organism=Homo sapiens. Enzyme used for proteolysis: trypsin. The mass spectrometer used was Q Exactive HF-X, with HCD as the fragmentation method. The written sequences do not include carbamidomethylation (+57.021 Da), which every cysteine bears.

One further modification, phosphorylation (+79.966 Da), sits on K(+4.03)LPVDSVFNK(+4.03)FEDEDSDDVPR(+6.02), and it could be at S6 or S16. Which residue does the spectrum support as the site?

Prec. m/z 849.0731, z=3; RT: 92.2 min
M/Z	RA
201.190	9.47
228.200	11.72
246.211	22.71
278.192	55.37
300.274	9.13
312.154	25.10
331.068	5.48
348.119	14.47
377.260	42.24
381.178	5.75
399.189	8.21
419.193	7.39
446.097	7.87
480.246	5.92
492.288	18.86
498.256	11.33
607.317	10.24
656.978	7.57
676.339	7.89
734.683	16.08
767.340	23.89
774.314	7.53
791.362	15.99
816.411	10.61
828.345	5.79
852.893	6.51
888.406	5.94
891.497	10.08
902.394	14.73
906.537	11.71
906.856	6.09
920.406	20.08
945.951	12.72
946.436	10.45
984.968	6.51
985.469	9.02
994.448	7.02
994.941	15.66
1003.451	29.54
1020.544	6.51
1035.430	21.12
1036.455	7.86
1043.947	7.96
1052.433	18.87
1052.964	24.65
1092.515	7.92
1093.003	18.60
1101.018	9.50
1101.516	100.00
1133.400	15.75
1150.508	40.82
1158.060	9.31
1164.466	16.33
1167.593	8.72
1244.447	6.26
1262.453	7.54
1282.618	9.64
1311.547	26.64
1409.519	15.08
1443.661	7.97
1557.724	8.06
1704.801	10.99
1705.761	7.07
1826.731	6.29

S16 is the modified position, so the peptide reads K(+4.03)LPVDSVFNK(+4.03)FEDEDS(+79.97)DDVPR(+6.02). ion(s): y9 at 1133.400, y10 at 1262.453 and y11 at 1409.519 | fits: S16 | does not fit: S6.

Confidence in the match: 99%
Labelled peaks:
228.200 → b2-H2O
246.211 → b2
278.192 → y2
312.154 → internal PVD
377.260 → y3
399.189 → internal PVDS
492.288 → y4
498.256 → internal PVDSV
607.317 → y5
676.339 → y6-H3PO4
767.340 → y19 3+
774.314 → y6
791.362 → y7-H3PO4
816.411 → p-H3PO4 3+
828.345 → y13 2+
852.893 → y14-H3PO4 2+
920.406 → y8-H3PO4
945.951 → y16-H3PO4 2+
994.941 → y16 2+
1003.451 → y17-H3PO4 2+
1035.430 → y9-H3PO4
1052.433 → y17 2+
1101.516 → y19-H3PO4 2+
1133.400 → y9
1150.508 → y19 2+
1158.060 → y20-H3PO4 2+
1164.466 → y10-H3PO4
1244.447 → y10-H2O
1262.453 → y10
1311.547 → y11-H3PO4
1409.519 → y11
1443.661 → y12-H3PO4
1557.724 → y13-H3PO4